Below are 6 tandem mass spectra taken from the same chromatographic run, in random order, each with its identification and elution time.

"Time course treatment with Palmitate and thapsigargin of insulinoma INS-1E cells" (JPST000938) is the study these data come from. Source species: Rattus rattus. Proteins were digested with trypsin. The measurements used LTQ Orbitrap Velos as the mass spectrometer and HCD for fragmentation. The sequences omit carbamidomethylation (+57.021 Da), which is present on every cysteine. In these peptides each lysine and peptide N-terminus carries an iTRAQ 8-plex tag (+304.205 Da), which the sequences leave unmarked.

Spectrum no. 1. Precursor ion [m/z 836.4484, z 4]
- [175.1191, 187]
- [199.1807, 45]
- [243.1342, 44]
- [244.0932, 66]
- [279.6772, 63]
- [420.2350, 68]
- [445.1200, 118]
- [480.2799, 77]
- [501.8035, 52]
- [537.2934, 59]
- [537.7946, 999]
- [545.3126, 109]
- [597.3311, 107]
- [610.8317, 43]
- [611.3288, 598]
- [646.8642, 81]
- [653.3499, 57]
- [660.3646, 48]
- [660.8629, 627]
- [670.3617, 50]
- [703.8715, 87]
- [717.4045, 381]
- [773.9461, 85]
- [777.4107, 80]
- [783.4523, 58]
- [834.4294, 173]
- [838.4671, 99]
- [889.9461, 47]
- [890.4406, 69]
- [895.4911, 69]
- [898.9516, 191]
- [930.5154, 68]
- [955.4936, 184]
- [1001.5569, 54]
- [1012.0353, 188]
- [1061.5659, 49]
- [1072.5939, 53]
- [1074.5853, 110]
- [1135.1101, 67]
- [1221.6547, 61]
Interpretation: DRVGVQDFVLLENFTSEAAFIENLRR
Certainty: secure, 99%
Assignments: 175.1191 y1 | 279.6772 y4++ | 545.3126 y9++ | 653.3499 y11++ | 703.8715 y12++ | 777.4107 y13++ | 834.4294 y14++ | 898.9516 y15++ | 955.4936 y16++ | 1012.0353 y17++ | 1061.5659 y18++ | 1135.1101 y19++ | 420.2350 b1 | 480.2799 b6++ | 1074.5853 b7 | 537.7946 b7++ | 1221.6547 b8 | 611.3288 b8++ | 660.8629 b9++ | 717.4045 b10++ | 773.9461 b11++ | 838.4671 b12++ | 895.4911 b13++ | 670.3617 y5-NH3 | 783.4523 y6-NH3 | 930.5154 y7-NH3 | 1001.5569 y8-NH3 | 1072.5939 y9-NH3 | 889.9461 y15-H2O++ | 890.4406 y15-NH3++ | 243.1342 int. LE | 244.0932 int. QD
Recorded at 66.1 min

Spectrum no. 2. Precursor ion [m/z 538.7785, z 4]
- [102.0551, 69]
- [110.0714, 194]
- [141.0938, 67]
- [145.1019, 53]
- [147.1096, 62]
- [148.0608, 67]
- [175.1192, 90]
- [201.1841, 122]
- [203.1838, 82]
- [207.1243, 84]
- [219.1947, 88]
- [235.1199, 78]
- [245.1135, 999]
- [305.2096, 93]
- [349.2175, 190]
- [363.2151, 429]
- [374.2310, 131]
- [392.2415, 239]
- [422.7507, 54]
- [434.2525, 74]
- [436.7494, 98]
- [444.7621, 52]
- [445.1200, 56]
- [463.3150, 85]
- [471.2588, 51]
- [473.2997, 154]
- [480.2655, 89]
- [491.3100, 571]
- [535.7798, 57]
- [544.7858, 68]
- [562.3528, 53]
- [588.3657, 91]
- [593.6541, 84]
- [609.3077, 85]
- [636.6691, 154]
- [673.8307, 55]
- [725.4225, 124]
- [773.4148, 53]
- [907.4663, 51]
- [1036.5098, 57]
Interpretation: SVPHFSEEEKEPE
Certainty: secure, 99%
Assignments: 148.0608 y1 | 245.1135 y2 | 392.2415 b1 | 491.3100 b2 | 588.3657 b3 | 725.4225 b4 | 363.2151 b4++ | 436.7494 b5++ | 480.2655 b6++ | 544.7858 b7++ | 609.3077 b8++ | 673.8307 b9++ | 593.6541 b10+++ | 636.6691 b11+++ | 473.2997 b2-H2O | 471.2588 b6-H2O++ | 535.7798 b7-H2O++ | 463.3150 a2 | 207.1243 int. PH-CO | 235.1199 int. PH | 562.3528 int. EK | 102.0551 imm E | 110.0714 imm H | 305.2096 intact tag
Recorded at 36.3 min

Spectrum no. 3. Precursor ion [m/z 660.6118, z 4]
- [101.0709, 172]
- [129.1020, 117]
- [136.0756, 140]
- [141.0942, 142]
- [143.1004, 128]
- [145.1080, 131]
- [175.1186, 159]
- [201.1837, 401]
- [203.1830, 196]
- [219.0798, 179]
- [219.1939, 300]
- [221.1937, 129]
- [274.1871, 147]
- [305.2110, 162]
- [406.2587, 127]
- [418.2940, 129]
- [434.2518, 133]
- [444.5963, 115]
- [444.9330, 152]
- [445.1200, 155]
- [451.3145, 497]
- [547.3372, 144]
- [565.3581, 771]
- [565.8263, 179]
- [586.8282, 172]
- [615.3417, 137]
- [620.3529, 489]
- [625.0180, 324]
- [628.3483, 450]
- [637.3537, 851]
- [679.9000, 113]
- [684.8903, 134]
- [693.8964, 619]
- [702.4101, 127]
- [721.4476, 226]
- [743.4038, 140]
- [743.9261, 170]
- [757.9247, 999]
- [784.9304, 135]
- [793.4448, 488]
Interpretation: TVDGPRELTLQAM[Oxidation]ADGVNK
Certainty: secure, 99%
Assignments: 451.3145 y1 | 565.3581 y2 | 721.4476 y4 | 406.2587 b1 | 620.3529 b3 | 586.8282 b8++ | 637.3537 b9++ | 693.8964 b10++ | 757.9247 b11++ | 793.4448 b12++ | 628.3483 b9-H2O++ | 684.8903 b10-H2O++ | 784.9304 b12-NH3++ | 219.0798 int. AM[Oxidation] | 101.0709 imm Q | 305.2110 intact tag
Recorded at 42.4 min

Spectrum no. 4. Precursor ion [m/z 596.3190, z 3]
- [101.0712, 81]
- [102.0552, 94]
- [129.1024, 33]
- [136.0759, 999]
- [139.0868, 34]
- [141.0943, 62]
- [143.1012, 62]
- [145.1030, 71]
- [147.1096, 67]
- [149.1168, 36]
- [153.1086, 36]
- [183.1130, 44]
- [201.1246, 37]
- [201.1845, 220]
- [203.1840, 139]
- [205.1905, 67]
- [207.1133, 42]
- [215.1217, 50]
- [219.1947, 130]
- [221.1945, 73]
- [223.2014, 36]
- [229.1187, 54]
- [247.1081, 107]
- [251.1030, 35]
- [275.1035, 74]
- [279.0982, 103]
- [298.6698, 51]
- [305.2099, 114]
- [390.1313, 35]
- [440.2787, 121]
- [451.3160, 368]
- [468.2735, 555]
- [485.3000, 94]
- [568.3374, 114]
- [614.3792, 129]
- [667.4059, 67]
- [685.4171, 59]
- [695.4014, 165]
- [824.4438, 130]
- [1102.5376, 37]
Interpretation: YQVEYDAYK
Certainty: secure, 99%
Assignments: 451.3160 y1 | 614.3792 y2 | 685.4171 y3 | 468.2735 b1 | 695.4014 b3 | 824.4438 b4 | 1102.5376 b6 | 440.2787 a1 | 568.3374 a2 | 667.4059 a3 | 201.1246 int. VE-CO | 229.1187 int. VE | 251.1030 int. YD-CO | 279.0982 int. YD | 101.0712 imm Q | 102.0552 imm E | 136.0759 imm Y | 305.2099 intact tag
Recorded at 41.4 min

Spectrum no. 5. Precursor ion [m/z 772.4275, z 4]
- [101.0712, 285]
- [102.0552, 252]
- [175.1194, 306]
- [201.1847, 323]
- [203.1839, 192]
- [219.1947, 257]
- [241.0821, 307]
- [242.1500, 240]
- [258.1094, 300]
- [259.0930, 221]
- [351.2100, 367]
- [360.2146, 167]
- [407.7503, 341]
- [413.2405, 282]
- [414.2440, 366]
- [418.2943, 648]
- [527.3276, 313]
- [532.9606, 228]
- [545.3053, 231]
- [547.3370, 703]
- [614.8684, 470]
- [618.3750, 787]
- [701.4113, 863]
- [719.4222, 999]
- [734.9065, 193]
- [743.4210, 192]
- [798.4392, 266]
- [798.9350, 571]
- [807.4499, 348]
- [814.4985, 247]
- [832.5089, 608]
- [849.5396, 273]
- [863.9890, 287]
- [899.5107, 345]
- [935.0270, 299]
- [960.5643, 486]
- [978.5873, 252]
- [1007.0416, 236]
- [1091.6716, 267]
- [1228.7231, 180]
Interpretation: LEATLQEEAAIQQEHLEELKR
Certainty: secure, 99%
Assignments: 175.1194 y1 | 849.5396 y4 | 978.5873 y5 | 1091.6716 y6 | 1228.7231 y7 | 614.8684 y7++ | 743.4210 y9++ | 807.4499 y10++ | 863.9890 y11++ | 899.5107 y12++ | 935.0270 y13++ | 418.2943 b1 | 547.3370 b2 | 618.3750 b3 | 719.4222 b4 | 832.5089 b5 | 960.5643 b6 | 734.9065 y9-NH3++ | 798.4392 y10-H2O++ | 798.9350 y10-NH3++ | 701.4113 b4-H2O | 814.4985 b5-H2O | 241.0821 int. EE-H2O | 242.1500 int. LQ | 258.1094 int. QE | 259.0930 int. EE | 101.0712 imm Q | 102.0552 imm E
Recorded at 55.8 min

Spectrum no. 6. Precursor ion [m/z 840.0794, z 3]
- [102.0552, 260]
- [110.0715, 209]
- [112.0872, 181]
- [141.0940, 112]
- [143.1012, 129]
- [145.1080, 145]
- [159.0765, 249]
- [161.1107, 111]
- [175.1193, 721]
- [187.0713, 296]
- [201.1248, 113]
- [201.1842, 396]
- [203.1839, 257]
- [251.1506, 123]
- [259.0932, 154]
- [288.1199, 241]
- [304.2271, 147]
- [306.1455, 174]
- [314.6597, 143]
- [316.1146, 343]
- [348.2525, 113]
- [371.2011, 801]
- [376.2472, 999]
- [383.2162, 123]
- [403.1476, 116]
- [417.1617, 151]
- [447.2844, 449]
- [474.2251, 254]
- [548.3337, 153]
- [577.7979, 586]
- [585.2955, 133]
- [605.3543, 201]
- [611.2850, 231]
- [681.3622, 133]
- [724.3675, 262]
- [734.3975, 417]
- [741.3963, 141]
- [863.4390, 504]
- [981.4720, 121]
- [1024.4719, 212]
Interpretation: AATGEEVSAEDLGGADLHCRR
Certainty: secure, 99%
Assignments: 175.1193 y1 | 314.6597 y4++ | 741.3963 y5 | 371.2011 y5++ | 577.7979 y10++ | 376.2472 b1 | 447.2844 b2 | 548.3337 b3 | 605.3543 b4 | 734.3975 b5 | 863.4390 b6 | 474.2251 y3-NH3 | 611.2850 y4-NH3 | 306.1455 y4-NH3++ | 724.3675 y5-NH3 | 1024.4719 y9-NH3 | 348.2525 a1 | 159.0765 int. TG | 187.0713 int. GE | 251.1506 int. LH | 259.0932 int. EE | 288.1199 int. TGE | 316.1146 int. GEE | 403.1476 int. SAED | 417.1617 int. TGEE | 102.0552 imm E | 110.0715 imm H | 112.0872 imm R-NH3
Recorded at 37.4 min